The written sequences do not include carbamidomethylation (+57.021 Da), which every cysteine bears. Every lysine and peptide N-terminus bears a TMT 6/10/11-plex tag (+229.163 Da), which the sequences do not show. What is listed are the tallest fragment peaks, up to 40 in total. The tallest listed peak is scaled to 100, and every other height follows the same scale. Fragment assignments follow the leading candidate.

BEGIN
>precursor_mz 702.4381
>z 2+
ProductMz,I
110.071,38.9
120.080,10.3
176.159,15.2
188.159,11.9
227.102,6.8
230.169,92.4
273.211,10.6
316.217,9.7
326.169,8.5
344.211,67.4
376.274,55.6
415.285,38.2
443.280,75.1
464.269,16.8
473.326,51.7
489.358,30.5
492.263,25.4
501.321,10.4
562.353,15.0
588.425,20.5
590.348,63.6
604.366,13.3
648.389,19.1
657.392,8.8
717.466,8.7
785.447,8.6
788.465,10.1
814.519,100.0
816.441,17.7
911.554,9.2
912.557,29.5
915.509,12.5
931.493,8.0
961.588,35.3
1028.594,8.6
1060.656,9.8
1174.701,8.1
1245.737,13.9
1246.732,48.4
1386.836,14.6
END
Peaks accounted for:
376.274 → y1 +K
489.358 → y2 +L
588.425 → y3 +V
717.466 → y4 +E
814.519 → y5 +P
961.588 → y6 +F
1060.656 → y7 +V
344.211 → b1 +N
443.280 → b2 +V
590.348 → b3 +F
816.441 → b5 +PE
915.509 → b6 +V
1028.594 → b7 +L
316.217 → a1
415.285 → a2
562.353 → a3
227.102 → int PE
326.169 → int PEV
120.080 → imm. F
230.169 → intact tag
Call: NVFPEVLK
P(correct): 99%
PTMs: only the fixed ones
Chemical formula: C61[13C]8H112N12[15N]2O16
Calculated monoisotopic mass: 1402.8590 Da
Share of listed intensity explained: 65%
Protein match: Three-domain arginine kinase (I0FXI8)
Species: Nematostella vectensis
Measured neutral mass: 1402.862 Da
Residues the ladder does not order: none

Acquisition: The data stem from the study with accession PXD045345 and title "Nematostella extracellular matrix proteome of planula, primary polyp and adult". The sample analysed here came from Nematostella vectensis. Conditions of this sample: material: decellularized mesoglea (extracellular matrix). Digestion: trypsin. These spectra were measured on Q Exactive.